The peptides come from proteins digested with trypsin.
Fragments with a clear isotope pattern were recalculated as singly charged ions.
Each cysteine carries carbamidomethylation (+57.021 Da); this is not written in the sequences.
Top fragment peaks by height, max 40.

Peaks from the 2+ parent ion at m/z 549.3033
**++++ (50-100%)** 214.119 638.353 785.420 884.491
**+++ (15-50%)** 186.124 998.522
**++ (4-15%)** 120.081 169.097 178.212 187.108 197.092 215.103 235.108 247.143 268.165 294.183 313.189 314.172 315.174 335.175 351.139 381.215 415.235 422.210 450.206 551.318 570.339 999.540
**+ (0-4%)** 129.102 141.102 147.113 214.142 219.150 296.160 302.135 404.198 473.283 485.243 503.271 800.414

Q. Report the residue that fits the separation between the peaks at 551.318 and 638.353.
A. Gap: 87.035 | Match: serine (S) | Residue mass: 87.032

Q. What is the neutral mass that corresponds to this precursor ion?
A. 1096.592 Da, i.e. (m/z − 1.00728) × 2.

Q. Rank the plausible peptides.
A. VNVFSGLSFK - 0.99

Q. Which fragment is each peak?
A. 147.113 -> y1+, 294.183 -> y2+, 381.215 -> y3+, 551.318 -> y5+, 638.353 -> y6+, 785.420 -> y7+, 884.491 -> y8+, 998.522 -> y9+, 214.119 -> b2+, 313.189 -> b3+, 129.102 -> y1-H2O+, 197.092 -> b2-NH3+, 296.160 -> b3-NH3+, 186.124 -> a2+, 219.150 -> internal VF-CO, 235.108 -> internal FS, 247.143 -> internal VF, 120.081 -> imm(F)

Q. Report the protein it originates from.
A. E3 SUMO-protein ligase RanBP2-like (LOC113492734, A0A7E5VD10, Trichoplusia ni), residues 1472 to 1481.

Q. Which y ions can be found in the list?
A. y1, y2, y3, y5, y6, y7, y8 and y9.